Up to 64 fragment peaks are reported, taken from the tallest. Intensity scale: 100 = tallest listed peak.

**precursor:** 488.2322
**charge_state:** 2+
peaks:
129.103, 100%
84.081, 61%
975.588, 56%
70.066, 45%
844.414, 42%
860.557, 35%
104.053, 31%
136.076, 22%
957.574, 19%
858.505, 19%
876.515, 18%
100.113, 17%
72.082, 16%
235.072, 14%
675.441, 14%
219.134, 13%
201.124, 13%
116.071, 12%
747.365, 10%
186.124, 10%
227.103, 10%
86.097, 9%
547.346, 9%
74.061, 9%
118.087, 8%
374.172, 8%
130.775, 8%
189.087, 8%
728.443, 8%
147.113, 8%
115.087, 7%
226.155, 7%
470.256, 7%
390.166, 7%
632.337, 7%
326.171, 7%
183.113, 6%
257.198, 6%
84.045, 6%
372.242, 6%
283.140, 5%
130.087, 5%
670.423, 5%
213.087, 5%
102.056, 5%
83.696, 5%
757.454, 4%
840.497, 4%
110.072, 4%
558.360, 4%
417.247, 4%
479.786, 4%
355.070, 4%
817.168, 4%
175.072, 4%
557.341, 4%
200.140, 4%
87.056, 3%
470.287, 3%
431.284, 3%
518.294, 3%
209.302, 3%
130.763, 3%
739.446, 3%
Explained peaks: {"P immonium": 70.066, "T immonium": 74.061, "Q-NH3 immonium": 84.045, "K-NH3 immonium": 84.081, "N immonium": 87.056, "M immonium": 104.053, "y1-H2O": 129.103, "y1-NH3": 130.087, "y1": 147.113, "y4": 417.247, "y5": 518.294, "y6": 632.337, "y7": 747.365, "y8": 844.414}
Proposed sequence: MPDNTAAQK
Confidence: secure, 98%
Mods: none; Intensity explained: 41%; Bond coverage: 6 of 8; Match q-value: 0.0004

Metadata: The origin of the sample is Homo sapiens. Recorded for this sample: material: leukemic blasts; clinical group: acute myeloid leukemia; extract: MHC class I peptides. Take into account that no protease digestion was applied to these peptides. Instrument for these spectra: Q Exactive HF.